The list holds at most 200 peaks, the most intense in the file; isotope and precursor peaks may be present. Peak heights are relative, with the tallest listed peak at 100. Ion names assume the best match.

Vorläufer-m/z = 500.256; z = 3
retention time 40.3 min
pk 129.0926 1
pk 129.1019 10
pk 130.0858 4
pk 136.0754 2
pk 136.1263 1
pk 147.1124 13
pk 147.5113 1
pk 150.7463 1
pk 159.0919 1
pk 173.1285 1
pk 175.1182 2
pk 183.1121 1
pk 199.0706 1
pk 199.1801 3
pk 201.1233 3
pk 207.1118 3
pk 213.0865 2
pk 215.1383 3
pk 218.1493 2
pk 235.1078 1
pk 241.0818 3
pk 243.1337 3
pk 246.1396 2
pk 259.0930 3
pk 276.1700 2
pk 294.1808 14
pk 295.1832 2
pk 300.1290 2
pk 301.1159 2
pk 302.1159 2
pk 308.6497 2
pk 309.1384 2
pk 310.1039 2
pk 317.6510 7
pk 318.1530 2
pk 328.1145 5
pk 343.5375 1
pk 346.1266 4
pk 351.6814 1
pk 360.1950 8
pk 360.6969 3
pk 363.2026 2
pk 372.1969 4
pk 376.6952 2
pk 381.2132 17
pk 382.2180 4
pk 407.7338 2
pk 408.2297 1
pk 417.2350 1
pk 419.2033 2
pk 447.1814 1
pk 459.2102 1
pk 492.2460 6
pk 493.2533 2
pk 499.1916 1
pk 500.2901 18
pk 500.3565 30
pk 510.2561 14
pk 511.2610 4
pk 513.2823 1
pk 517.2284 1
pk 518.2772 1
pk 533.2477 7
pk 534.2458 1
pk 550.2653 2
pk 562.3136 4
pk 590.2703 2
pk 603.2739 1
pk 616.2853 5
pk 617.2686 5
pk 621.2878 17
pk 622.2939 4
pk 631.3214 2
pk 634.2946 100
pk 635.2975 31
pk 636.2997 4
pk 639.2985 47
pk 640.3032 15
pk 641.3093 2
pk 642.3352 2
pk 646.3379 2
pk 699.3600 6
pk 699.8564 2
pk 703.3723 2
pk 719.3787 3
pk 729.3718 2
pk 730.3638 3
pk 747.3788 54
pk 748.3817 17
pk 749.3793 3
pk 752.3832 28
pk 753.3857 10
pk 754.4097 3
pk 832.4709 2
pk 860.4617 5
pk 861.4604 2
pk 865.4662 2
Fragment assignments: 129.10 (y1-H2O), 130.09 (y1-NH3), 147.11 (y1), 199.07 (b2-NH3), 207.11 (int(SF-CO)), 215.14 (int(IE-CO)), 235.11 (int(SF)), 241.08 (int(EE-H2O)), 243.13 (int(IE)), 259.09 (int(EE)), 276.17 (y2-H2O), 294.18 (y2), 295.18 (y2 isotope), 309.14 (b5-NH3 2+), 317.65 (b5 2+), 318.15 (b5 2+ isotope), 328.11 (int(EES-H2O)), 346.13 (int(EES)), 363.20 (y3-H2O), 372.20 (b3), 376.70 (y6 2+), 381.21 (y3), 382.22 (y3 isotope), 419.20 (int(RFD)), 459.21 (int(IEES)), 492.25 (y4-H2O), 493.25 (y4-H2O isotope), 510.26 (y4), 511.26 (y4 isotope), 533.25 (int(NRFD)), 534.25 (int(NRFD) isotope), 616.29 (b5-H2O), 617.27 (b5-NH3), 621.29 (y5-H2O), 622.29 (y5-H2O isotope), 634.29 (b5), 635.30 (b5 isotope), 636.30 (b5 2nd isotope), 639.30 (y5), 640.30 (y5 isotope), 641.31 (y5 2nd isotope), 642.34 (y10 2+), 699.36 (y11 2+), 699.86 (y11 2+ isotope), 719.38 (a6), 729.37 (b6-H2O), 747.38 (b6), 748.38 (b6 isotope), 749.38 (b6 2nd isotope), 752.38 (y6), 753.39 (y6 isotope), 832.47 (a7), 860.46 (b7), 861.46 (b7 isotope), 865.47 (y7)
Call: TNRFDIIEESFK (high, 99%)
Molecular formula: C67H103N17O22
Theoretical neutral mass: 1497.7464 Da
Share of listed intensity explained: 81%
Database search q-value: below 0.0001
Source protein: Proteasome component ECM29 (ECM29, P38737)
Position in protein: 543-554
Taxon: Saccharomyces cerevisiae
Observed mass: 1497.746 Da
Residues whose order the peaks leave open: F4-D5

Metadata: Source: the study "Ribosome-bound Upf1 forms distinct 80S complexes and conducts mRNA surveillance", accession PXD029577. The sample originates from Saccharomyces cerevisiae. The study asks when and how the nonsense-mediated mRNA decay factors Upf1, Upf2 and Upf3 associate with ribosomes in yeast. FLAG-tagged wild-type and mutant Upf proteins were immunopurified with their bound ribosomes, and the input and immunopurified ribosome fractions were analysed by mass spectrometry. Biological triplicates of each strain were measured in technical triplicate. Sample details: method: Orbitrap Fusion Lumos, C-terminal FLAG tag dataset. Digest: trypsin.